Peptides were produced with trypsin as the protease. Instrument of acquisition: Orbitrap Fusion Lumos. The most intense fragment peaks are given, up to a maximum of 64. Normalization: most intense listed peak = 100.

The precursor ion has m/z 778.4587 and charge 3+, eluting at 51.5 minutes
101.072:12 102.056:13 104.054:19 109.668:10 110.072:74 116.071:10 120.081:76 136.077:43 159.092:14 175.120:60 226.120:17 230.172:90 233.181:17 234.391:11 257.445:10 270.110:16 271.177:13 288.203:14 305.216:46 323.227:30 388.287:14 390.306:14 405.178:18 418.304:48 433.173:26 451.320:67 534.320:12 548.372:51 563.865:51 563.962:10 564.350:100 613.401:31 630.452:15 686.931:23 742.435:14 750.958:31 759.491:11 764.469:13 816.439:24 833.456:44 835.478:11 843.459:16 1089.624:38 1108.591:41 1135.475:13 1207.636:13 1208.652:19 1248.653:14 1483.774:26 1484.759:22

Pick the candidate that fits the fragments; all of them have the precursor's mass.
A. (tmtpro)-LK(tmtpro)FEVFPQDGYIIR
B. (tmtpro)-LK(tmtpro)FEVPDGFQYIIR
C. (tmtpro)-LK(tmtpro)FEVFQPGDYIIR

(C)

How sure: high
Marked peaks:
- y4, 564.350
- F immonium, 120.081
- y1, 175.120
- b4^2, 563.865
- b1, 418.304
- intact tag, 305.216
- y7, 833.456
- Y immonium, 136.077
- y9, 1108.591
- b5^2, 613.401
- b7^2, 750.958
- internal-PGDY, 433.173
- y12, 1483.774
- y7-17, 816.439
- b6^2, 686.931
- internal-QP, 226.120
- internal-PGD, 270.110
- y2, 288.203
- b7-17^2, 742.435
- a1, 390.306
- y2-17, 271.177
- y10, 1207.636
- E immonium, 102.056
- Q immonium, 101.072